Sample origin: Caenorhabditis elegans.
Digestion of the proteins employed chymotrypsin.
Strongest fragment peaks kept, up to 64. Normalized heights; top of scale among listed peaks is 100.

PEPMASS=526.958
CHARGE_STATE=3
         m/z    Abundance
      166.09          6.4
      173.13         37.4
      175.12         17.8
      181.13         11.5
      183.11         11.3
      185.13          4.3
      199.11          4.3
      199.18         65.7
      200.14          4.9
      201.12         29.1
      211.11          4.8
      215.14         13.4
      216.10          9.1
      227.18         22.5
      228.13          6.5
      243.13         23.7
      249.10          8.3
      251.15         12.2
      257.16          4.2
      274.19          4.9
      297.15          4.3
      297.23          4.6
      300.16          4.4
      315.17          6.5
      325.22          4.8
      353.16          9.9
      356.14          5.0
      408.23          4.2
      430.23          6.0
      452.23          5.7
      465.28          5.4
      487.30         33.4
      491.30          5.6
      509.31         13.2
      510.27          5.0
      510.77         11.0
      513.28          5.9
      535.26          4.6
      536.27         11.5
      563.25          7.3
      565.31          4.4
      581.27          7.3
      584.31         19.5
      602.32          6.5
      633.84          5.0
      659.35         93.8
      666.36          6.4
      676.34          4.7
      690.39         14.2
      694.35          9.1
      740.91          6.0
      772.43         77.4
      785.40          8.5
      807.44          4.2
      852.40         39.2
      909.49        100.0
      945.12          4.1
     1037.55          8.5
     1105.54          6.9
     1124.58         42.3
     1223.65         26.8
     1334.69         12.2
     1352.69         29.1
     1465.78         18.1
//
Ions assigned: {"y1": 175.12, "a2": 199.18, "int(LE-28)": 215.14, "int(SQ)": 216.10, "b2": 227.18, "int(LE)": 243.13, "int(HL)": 251.15, "y2-17": 257.16, "y2": 274.19, "int(VSQ-18)": 297.15, "int(VSQ)": 315.17, "int(SQH)": 353.16, "int(VSQH)": 452.23, "y4": 487.30, "y9-18^2": 510.27, "y9-17^2": 510.77, "y5-18": 584.31, "y5": 602.32, "y6": 659.35, "y7": 772.43, "b7": 807.44, "y8": 909.49, "y9": 1037.55, "y10": 1124.58, "y11": 1223.65, "y12-18": 1334.69, "y12": 1352.69, "y13": 1465.78}
Plausible peptides:
* ILEVSQHLGDNVVR 99%
Modified residues: none; Explained intensity: 68%; Bond coverage: 12 of 13; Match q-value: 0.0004; Observed mass: 1577.852 Da; Order not fixed by the main ion series: N11-V12